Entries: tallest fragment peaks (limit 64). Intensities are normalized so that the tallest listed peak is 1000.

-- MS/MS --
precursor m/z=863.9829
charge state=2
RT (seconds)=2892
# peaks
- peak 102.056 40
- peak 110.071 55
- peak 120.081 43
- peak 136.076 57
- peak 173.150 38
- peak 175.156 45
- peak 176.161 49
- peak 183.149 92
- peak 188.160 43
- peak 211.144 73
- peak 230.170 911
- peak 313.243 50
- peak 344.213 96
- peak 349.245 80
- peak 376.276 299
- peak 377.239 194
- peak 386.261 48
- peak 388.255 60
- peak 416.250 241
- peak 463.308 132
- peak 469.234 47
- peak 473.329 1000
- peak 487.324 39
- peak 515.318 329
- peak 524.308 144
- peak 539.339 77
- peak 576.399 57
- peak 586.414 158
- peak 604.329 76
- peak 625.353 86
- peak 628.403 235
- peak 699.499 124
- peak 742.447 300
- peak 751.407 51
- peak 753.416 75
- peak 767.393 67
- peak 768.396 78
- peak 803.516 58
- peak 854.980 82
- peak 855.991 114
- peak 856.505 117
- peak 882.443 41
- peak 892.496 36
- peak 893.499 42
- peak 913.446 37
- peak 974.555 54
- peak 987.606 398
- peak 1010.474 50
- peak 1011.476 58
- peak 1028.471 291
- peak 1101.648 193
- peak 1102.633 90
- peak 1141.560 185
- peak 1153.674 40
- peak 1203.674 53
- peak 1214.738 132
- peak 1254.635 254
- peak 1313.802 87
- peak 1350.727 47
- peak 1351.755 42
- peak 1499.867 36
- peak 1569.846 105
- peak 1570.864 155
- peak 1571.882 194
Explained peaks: 120.081 = immonium F; 230.170 = cleaved tag; 349.245 = a1; 376.276 = y1; 377.239 = b1; 473.329 = y2; 524.308 = b2; 586.414 = y3; 625.353 = b3; 699.499 = y4; 753.416 = b4; 854.980 = prec-H2O²⁺; 913.446 = b5; 974.555 = y6; 1028.471 = b6; 1141.560 = b7; 1203.674 = y8; 1254.635 = b8; 1350.727 = y9
Leading candidate: [+229.1629]-FFTQC[+57.0215]DILPK[+229.1629]
ID confidence: 99%
Other candidates: none
Modified residues: a TMT 6/10/11-plex tag on the N-terminus, carbamidomethylation on C5 and a TMT 6/10/11-plex tag on K10; Molecular formula: C75[13C]8H129N15[15N]2O20S; Precursor mass error: -1.0 ppm; Intensity explained: 48%; Stretches of unproven order: none

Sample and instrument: Species of origin: Rattus norvegicus. Recorded for this sample: material: adenohypophysis; multiplexed conditions: negative control and GnRH (gonadorelin) treated. Proteolytic enzyme: trypsin. Run on Q Exactive HF, fragmented with HCD.